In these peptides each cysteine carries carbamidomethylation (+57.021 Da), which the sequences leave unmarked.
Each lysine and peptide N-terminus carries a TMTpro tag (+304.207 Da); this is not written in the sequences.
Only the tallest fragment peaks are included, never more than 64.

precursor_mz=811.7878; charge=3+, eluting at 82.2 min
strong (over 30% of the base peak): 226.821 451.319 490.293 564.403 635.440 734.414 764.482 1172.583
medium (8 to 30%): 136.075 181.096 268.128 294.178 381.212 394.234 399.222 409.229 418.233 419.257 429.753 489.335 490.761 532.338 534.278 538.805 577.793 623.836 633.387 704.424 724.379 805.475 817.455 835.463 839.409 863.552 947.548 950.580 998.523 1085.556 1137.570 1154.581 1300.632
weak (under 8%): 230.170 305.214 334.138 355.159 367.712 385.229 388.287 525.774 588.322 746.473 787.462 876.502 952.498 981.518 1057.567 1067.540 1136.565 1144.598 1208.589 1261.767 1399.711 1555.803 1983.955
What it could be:
- NAPFTYSSPTLSVEALK, near certain
Monoisotopic mass: 2432.3448 Da | Precursor error: -1.3 ppm | Explained intensity: 60% | Backbone bonds with an ion: 14 of 16 | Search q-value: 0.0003 | Neutral mass: 2432.342 Da | Order not fixed by the main ion series: P3-F4, P9-T10
Marked peaks: immonium Y at 136.075; tag ion at 305.214; int. SPTL at 399.222; b1 at 419.257; y1 at 451.319; b2 at 490.293; y7(2+) at 532.338; y2 at 564.403; y3 at 635.440; b4 at 734.414; y4-18 at 746.473; y4 at 764.482; b5-18 at 817.455; b5 at 835.463; y5 at 863.552; y6 at 950.580; b6 at 998.523; a7 at 1057.567; b7-18 at 1067.540; b7 at 1085.556; a8 at 1144.598; b8-18 at 1154.581; b8 at 1172.583; y9 at 1261.767

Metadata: Proteins were cut into peptides with trypsin. Mass spectrometer: Orbitrap Fusion Lumos.